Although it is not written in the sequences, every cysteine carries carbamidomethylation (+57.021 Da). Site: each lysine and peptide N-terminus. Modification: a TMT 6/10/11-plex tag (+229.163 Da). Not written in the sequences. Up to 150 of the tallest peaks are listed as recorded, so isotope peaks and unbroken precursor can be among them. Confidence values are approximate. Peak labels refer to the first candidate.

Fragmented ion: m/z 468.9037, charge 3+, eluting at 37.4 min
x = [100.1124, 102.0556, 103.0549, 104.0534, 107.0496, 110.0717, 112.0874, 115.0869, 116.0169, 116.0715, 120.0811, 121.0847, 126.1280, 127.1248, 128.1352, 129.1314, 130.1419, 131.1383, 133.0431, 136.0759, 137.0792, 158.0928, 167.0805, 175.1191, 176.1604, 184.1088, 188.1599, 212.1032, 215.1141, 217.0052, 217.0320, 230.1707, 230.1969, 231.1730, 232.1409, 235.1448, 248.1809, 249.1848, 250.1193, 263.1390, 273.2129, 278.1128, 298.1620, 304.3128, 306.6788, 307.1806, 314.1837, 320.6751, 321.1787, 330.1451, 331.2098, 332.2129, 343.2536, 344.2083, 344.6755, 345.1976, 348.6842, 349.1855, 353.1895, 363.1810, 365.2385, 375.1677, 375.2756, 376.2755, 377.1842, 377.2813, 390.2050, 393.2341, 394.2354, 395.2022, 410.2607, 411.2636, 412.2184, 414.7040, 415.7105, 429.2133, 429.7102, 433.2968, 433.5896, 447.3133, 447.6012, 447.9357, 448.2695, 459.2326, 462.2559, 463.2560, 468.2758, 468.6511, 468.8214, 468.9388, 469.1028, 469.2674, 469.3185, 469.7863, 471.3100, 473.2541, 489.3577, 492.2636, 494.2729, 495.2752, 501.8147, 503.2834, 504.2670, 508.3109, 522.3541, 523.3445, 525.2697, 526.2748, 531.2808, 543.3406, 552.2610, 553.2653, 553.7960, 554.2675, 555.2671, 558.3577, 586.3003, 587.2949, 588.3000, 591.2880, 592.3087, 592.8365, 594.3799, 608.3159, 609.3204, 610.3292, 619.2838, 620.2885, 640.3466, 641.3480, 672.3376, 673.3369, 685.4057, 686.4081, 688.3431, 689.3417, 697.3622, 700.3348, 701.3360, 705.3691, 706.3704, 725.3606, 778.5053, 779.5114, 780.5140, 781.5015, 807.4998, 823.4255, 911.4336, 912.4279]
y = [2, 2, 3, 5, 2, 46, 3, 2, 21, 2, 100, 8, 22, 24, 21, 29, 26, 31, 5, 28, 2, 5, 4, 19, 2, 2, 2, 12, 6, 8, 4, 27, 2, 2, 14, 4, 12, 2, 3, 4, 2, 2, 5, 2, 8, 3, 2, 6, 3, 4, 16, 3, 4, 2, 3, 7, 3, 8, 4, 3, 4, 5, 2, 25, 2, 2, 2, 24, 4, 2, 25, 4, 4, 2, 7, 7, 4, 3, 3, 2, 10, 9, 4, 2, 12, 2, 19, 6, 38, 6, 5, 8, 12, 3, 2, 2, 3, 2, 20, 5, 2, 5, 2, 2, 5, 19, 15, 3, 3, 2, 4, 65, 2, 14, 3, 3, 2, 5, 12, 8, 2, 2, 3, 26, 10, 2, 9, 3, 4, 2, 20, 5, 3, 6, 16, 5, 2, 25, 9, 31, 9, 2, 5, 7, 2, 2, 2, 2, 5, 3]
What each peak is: y1 +R (175.12), y2 +G (232.14), y3 +V (331.21), y4 +Y (494.27), y5 +N (608.32), y6 +P (705.37), y6++ (353.19), b1 +Y (393.23), b2 +C (553.27), b3 +F (700.33), b5 +PN (911.43), y1-NH3 (158.09), y2-NH3 (215.11), y3-NH3 (314.18), y5-NH3 (591.29), y6-NH3 (688.34), y6-NH3++ (344.68), a1 (365.24), a2 (525.27), a3 (672.34), internal-PN-CO (184.11), internal-PN (212.10), internal-YV-CO (235.14), internal-NY-CO (250.12), internal-YV (263.14), internal-NY (278.11), internal-PNY (375.17), internal-NYV (377.18), Imm-R-NH3 (112.09), Imm-F (120.08), Imm-C(cam) (133.04), Imm-Y (136.08), tag ion (230.17), reporter ion (126.13), reporter ion (127.12), reporter ion (128.14), reporter ion (129.13), reporter ion (130.14), reporter ion (131.14), Imm-F 13C (121.08), Imm-Y 13C (137.08), tag ion 13C (231.17), y3 13C (332.21), b1 13C (394.24), y4 13C (495.28), a2 13C (526.27), b2 13C (554.27), b2 13C2 (555.27), y5 13C (609.32), y5 13C2 (610.33), a3 13C (673.34), y6-NH3 13C (689.34), b3 13C (701.34), y6 13C (706.37)
Sequences that fit:
#1 YCFPNYVGR (0.99)
Formula: C62[13C]4H94N15[15N]O16S
Mass error: +2.4 ppm
Backbone bonds with an ion: 8 of 8
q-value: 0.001
Measured neutral mass: 1403.689 Da
Stretches of unproven order: none

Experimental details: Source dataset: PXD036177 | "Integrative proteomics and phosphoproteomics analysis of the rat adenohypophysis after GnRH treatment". Species sampled: Rattus norvegicus. Experimental condition: material: adenohypophysis; multiplexed conditions: negative control and GnRH (gonadorelin) treated. The proteins were cleaved with trypsin. For these measurements the instrument was Q Exactive HF and fragmentation was done by HCD.